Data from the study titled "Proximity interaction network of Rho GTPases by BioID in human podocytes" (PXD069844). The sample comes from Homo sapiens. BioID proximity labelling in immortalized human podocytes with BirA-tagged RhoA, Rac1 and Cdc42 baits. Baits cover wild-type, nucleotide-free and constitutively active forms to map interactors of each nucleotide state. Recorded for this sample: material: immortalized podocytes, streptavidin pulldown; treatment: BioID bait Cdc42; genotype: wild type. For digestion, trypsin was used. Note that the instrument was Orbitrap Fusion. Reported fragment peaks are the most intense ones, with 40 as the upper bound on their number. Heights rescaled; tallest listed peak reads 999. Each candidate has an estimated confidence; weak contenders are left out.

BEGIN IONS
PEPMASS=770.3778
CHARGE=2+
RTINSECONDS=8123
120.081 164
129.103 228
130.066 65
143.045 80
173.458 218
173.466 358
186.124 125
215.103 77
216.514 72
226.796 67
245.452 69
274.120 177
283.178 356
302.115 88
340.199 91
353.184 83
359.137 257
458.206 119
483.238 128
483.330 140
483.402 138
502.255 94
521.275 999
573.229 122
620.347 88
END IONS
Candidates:
  DWGVDVFTVPGKGY (very likely, 90%)
Theoretical neutral mass: 1538.7405 Da; Precursor error: +0.3 ppm; Intensity explained: 61%; Backbone bonds with an ion: 6 of 13; From protein: Bifunctional ligase/repressor BirA (birA, P06709); Neutral mass: 1538.741 Da; Peptide ends: one end was not made by the enzyme; Order not shown by the fragments: D1-W2, V6-T8, P10-Y14
Peak identities:
120.08 imm F
186.12 internal GK
215.10 internal VD
274.12 a2
283.18 internal PGK
302.12 b2
340.20 internal PGKG
359.14 b3
458.21 b4
521.28 y5
573.23 b5
620.35 y6